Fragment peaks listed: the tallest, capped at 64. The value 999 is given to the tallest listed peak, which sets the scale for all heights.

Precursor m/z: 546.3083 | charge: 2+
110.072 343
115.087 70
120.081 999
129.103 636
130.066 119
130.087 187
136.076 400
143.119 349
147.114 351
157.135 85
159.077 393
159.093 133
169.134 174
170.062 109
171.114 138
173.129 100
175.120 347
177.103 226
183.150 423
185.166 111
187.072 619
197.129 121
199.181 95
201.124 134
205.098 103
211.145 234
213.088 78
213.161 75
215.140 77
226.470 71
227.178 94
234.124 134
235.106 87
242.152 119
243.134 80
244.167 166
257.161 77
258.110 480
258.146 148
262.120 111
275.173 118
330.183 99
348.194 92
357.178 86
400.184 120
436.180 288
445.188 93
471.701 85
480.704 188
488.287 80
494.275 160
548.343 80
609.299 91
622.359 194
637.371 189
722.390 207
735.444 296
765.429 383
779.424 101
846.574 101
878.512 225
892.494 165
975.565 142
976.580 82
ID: DAAVISFLQK, probable, 95%; alternatively DAAVLSFIQK, unlikely, 5%
The sequence fits with Ile and with Leu.
Modifications: none | Chemical formula: C50H82N12O15 | Error: -0.2 ppm | Bond coverage: 7 of 9 | Residues whose order the peaks leave open: S6-L8
Peaks accounted for (first sequence): y1 at 147.114, y2 at 275.173, y5 at 622.359, y6 at 735.444, y9 at 976.580, b2 at 187.072, b3 at 258.110, b4 at 357.178, y1-H2O at 129.103, y1-NH3 at 130.087, y2-H2O at 257.161, y2-NH3 at 258.146, a2 at 159.077, internal-AAV at 242.152, internal-ISF-H2O at 330.183, internal-ISF at 348.194, F immonium at 120.081

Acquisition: Proteins were digested with trypsin. Fragmented by HCD.